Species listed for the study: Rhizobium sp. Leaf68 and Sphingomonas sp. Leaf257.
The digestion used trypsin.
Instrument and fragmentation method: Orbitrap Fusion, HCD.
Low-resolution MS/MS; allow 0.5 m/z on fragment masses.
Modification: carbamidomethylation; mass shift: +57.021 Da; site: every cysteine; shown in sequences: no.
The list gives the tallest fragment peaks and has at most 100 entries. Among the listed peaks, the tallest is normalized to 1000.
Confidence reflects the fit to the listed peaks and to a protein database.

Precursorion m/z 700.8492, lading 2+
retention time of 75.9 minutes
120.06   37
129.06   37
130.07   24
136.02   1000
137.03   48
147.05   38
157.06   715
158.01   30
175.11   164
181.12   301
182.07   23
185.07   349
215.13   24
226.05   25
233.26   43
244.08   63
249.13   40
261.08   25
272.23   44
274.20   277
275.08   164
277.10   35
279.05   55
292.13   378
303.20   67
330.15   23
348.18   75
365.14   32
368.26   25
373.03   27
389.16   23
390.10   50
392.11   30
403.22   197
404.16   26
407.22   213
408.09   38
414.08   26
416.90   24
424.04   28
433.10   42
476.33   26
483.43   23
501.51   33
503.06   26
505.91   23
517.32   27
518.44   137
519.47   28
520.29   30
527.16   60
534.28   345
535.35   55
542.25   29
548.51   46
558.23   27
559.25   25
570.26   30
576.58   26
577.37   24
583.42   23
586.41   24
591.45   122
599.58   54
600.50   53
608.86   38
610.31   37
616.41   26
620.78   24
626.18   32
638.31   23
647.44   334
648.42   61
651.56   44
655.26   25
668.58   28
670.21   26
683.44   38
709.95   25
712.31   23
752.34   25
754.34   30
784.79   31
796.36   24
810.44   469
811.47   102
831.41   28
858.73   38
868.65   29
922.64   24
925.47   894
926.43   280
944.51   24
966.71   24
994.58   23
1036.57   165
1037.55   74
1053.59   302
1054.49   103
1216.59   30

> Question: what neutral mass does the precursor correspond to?
The neutral mass is 1399.684 Da, from (m/z − 1.00728) × 2.

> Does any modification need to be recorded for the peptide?
No, there is none to report.

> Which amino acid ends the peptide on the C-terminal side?
Arginine, R.

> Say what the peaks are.
* 136.02 = Y immonium
* 157.06 = a2+
* 175.11 = y1+
* 185.07 = b2+
* 274.20 = y2+
* 330.15 = b3-H2O+
* 348.18 = b3+
* 403.22 = y3+
* 404.16 = y3+ M+1
* 476.33 = b4+
* 518.44 = y8-H2O++
* 534.28 = y4+
* 535.35 = y4+ M+1
* 591.45 = b5+
* 647.44 = y5+
* 648.42 = y5+ M+1
* 754.34 = b6+
* 810.44 = y6+
* 811.47 = y6+ M+1
* 925.47 = y7+
* 926.43 = y7+ M+1
* 1036.57 = y8-NH3+
* 1037.55 = y8-NH3+ M+1
* 1053.59 = y8+
* 1054.49 = y8+ M+1
* 1216.59 = y9+

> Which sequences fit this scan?
AIYQDYLMEVR (confidence 0.99)